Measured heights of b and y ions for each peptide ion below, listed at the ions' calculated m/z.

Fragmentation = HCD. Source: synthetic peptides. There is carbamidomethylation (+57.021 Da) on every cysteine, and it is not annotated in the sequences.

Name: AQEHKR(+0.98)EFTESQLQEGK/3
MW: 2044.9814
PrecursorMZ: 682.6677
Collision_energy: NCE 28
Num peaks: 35
147.1128 80 y1
200.1030 480 b2
204.1343 460 y2
329.1456 70 b3
333.1768 290 y3
376.1959 70 b6^2
395.2087 30 y7^2
440.7172 120 b7^2
459.7300 20 y8^2
461.2354 280 y4
466.2045 100 b4
510.2538 40 y9^2
514.2514 220 b8^2
564.7753 140 b9^2
574.3195 410 y5
583.7880 20 y10^2
594.2994 130 b5
629.2966 170 b10^2
672.8126 100 b11^2
702.3781 240 y6
736.8419 170 b12^2
789.4101 999 y7
790.8994 80 y13^2
793.3839 110 b13^2
857.4132 70 b14^2
859.4288 170 y14^2
880.4272 90 b7
918.4527 599 y8
921.9345 70 b15^2
923.9501 190 y15^2
950.4452 40 b16^2
1019.5004 549 y9
1027.4956 40 b8
1166.5688 190 y10
1295.6113 140 y11

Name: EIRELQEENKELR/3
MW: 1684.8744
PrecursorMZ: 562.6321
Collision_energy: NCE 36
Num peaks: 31
175.1190 460 y1
273.1739 90 y4^2
288.2030 999 y2
321.1845 30 b5^2
330.1954 220 y5^2
385.2138 50 b6^2
394.7167 50 y6^2
399.2350 260 b3
417.2456 769 y3
449.7351 30 b7^2
459.2380 60 y7^2
523.2673 20 y8^2
528.2776 320 b4
545.3406 480 y4
579.8093 30 y9^2
635.3253 60 b10^2
641.3617 629 b5
644.3306 30 y10^2
659.3835 789 y5
699.8466 90 b11^2
722.3812 100 y11^2
756.3887 20 b12^2
769.4203 519 b6
778.9232 50 y12^2
788.4261 400 y6
898.4629 360 b7
917.4687 360 y7
1027.5055 190 b8
1045.5272 50 y8
1141.5483 80 b9
1158.6113 20 y9

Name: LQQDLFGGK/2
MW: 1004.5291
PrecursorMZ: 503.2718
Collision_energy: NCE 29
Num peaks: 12
147.1128 30 y1
204.1343 40 y2
242.1499 450 b2
261.1557 230 y3
370.2085 30 b3
408.2242 200 y4
446.7298 110 y8^2
485.2354 20 b4
521.3082 130 y5
636.3351 260 y6
764.3937 999 y7
892.4523 140 y8

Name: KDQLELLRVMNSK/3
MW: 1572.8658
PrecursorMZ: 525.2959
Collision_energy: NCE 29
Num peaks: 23
147.1128 50 y1
234.1448 50 y2
244.1292 30 b2
348.1878 20 y3
479.2282 20 y4
480.7866 80 y8^2
498.7955 30 b8^2
545.3079 80 y9^2
548.3297 20 b9^2
578.2966 30 y5
601.8499 150 y10^2
613.8499 40 b10^2
614.3144 30 b5
665.8792 260 y11^2
670.8714 110 b11^2
714.3874 130 b12^2
723.3927 999 y12^2
727.3985 20 b6
734.3978 20 y6
847.4818 30 y7
960.5659 20 y8
1089.6085 30 y9
1202.6925 20 y10

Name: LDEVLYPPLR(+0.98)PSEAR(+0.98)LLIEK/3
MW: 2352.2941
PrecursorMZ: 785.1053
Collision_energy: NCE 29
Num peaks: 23
147.1128 40 y1
229.1183 250 b2
276.1554 90 y2
358.1609 330 b3
389.2395 70 y3
422.2686 480 y7^2
457.2293 380 b4
502.3235 60 y4
570.3134 230 b5
578.8323 240 y10^2
615.4076 70 y5
657.3748 10 y11^2
733.3767 260 b6
762.4432 50 y13^2
810.9696 999 y14^2
830.4294 50 b7
843.5298 60 y7
892.5013 90 y15^2
972.5724 20 y8
1040.5663 40 b9
1059.6045 30 y9
1156.6572 519 y10
1313.7423 10 y11

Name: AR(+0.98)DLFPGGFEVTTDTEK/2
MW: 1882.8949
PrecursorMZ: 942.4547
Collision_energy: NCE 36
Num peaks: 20
147.1128 50 y1
229.1295 220 b2
276.1554 30 y2
344.1565 909 b3
377.2031 150 y3
457.2405 110 b4
492.2300 100 y4
593.2777 210 y5
640.8039 110 y12^2
694.3254 440 y6
714.3381 20 y13^2
793.3938 190 y7
922.4364 100 y8
1069.5048 40 y9
1126.5262 90 y10
1183.5477 160 y11
1280.6005 999 y12
1427.6689 90 y13
1540.7529 20 y14
1655.7799 20 y15

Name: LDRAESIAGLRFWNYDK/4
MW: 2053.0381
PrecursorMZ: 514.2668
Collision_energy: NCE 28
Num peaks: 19
147.1128 50 y1
262.1397 60 y2
293.1532 30 b5^2
336.6692 50 b6^2
385.2194 10 b3
423.8840 20 y10^3
425.2031 30 y3
456.2565 10 b4
539.2460 20 y4
571.2931 50 y8^2
585.2991 90 b5
599.8038 470 y9^2
609.3163 60 y15^3
635.3224 999 y10^2
647.6586 250 y16^3
672.3311 420 b6
691.8644 70 y11^2
735.3804 70 y12^2
785.4152 110 b7

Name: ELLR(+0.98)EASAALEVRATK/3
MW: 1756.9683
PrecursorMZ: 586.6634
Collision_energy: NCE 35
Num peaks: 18
147.1128 180 y1
243.1339 579 b2
408.7505 70 y7^2
444.2691 230 y8^2
475.2987 250 y4
479.7876 240 y9^2
523.3036 420 y10^2
558.8222 519 y11^2
574.3671 529 y5
623.3435 589 y12^2
701.8860 50 y13^2
703.4097 869 y6
816.4938 839 y7
887.5309 999 y8
958.5680 480 y9
1045.6000 430 y10
1116.6372 290 y11
1245.6797 220 y12

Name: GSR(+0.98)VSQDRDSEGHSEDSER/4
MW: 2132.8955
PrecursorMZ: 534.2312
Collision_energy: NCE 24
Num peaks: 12
145.0608 70 b2
302.1459 60 b3
391.1936 10 y3
401.2143 20 b4
458.6914 40 y8^2
506.8732 30 y13^3
549.5594 60 y14^3
566.7287 20 y10^2
578.5701 759 y15^3
611.5929 999 y16^3
663.9546 120 y17^3
722.2952 30 y6

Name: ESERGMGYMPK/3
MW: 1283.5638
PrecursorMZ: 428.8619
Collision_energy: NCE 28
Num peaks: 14
147.1128 120 y1
244.1656 999 y2
269.6383 30 y4^2
375.2061 290 y3
470.2306 100 y8^2
534.7519 120 y9^2
538.2694 80 y4
559.2471 10 b5
578.2679 140 y10^2
595.2908 579 y5
726.3314 30 y6
747.3090 10 b7
783.3528 30 y7
910.3723 10 b8

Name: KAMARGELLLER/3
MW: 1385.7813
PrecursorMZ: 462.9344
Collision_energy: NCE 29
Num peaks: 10
175.1190 50 y1
304.1616 10 y2
417.2456 30 y3
485.7787 10 b9^2
528.8116 60 y9^2
530.3297 20 y4
594.3319 360 y10^2
629.8505 999 y11^2
643.4138 20 y5
829.4778 20 y7

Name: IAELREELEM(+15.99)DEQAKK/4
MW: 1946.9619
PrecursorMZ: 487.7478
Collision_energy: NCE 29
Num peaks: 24
147.1128 60 y1
185.1284 120 b2
275.2078 30 y2
302.1767 30 y5^2
314.1711 10 b3
346.2449 50 y3
359.6901 10 y6^2
421.2243 20 b7^2
433.2078 90 y7^2
474.3035 60 y4
497.7291 40 y8^2
545.6066 120 y13^3
554.2712 30 y9^2
588.6208 420 y14^3
603.3461 60 y5
612.2999 999 y15^3
683.3138 10 y11^2
718.3730 140 y6
761.3643 20 y12^2
817.9064 60 y13^2
841.4414 130 b7
865.4084 90 y7
882.4276 20 y14^2
994.4510 40 y8